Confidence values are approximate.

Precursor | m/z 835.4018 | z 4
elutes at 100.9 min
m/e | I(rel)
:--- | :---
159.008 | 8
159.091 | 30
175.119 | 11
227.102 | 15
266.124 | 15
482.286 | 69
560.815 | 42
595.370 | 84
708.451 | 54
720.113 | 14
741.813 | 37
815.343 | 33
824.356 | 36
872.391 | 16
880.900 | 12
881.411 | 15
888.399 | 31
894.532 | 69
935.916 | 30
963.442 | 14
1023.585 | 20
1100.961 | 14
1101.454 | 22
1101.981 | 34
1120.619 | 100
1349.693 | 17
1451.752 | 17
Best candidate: HQC[+57.0215]SYLVGSHMAEFLQTGGDPEWLLGLHR
Posterior probability: 90%
Modifications: carbamidomethylation on C3; Protein: Sestrin-2 (SESN2, P58004); Location: 123-151; Protein's organism: Homo sapiens
Identified fragments:
Imm-W	159.09
y1	175.12
int(PE)	227.10
b2	266.12
y4	482.29
y9++	560.82
y5	595.37
y6	708.45
b13-H2O++	741.81
b14-H2O++	815.34
b14++	824.36
b15-NH3++	872.39
b15++	880.90
b7	888.40
y7	894.53
b16-H2O++	935.92
y8	1023.59
b20-H2O++	1100.96
b20-NH3++	1101.45
y9	1120.62
y12	1349.69

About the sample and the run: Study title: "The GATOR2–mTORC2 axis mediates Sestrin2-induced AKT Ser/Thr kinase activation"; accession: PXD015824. Biological source: Homo sapiens. The proteins were cleaved with trypsin. Instrument: Orbitrap Fusion (fragmentation by HCD).